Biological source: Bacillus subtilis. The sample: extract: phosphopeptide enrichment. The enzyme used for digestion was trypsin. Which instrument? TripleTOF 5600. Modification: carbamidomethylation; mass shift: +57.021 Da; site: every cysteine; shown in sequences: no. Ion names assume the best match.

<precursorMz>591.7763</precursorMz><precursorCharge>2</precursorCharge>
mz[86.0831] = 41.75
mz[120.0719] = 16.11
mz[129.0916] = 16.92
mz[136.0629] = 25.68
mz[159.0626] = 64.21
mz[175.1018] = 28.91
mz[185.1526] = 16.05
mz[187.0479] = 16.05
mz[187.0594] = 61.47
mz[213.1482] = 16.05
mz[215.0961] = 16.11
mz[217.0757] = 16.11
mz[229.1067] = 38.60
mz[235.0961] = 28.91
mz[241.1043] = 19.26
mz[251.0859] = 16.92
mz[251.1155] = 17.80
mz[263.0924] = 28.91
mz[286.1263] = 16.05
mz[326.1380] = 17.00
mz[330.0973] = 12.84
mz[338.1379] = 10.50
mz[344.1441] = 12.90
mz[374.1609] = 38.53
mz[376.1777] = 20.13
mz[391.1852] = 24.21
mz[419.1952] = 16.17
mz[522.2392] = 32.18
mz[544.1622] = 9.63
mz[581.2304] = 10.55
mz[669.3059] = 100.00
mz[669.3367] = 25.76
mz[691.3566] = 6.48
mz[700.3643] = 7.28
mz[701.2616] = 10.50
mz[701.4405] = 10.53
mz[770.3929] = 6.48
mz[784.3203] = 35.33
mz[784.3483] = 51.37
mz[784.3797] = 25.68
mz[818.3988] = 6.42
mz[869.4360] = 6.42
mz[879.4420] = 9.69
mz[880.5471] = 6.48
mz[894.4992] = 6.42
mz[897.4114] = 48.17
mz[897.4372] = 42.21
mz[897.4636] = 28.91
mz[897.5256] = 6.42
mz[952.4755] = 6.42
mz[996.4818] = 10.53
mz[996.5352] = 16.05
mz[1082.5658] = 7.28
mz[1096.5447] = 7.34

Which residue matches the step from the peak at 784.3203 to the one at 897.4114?
Gap 113.0911: leucine or isoleucine (L/I), residue mass 113.0841.

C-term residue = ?
R (arginine).

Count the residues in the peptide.
Number of residues: 10.

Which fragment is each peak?
374.16 -> y3-NH3, 522.24 -> y4, 669.31 -> y5, 784.32 -> y6, 897.41 -> y7, 996.48 -> y8

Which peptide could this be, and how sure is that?
DAVIDFMSER [firm, 99%]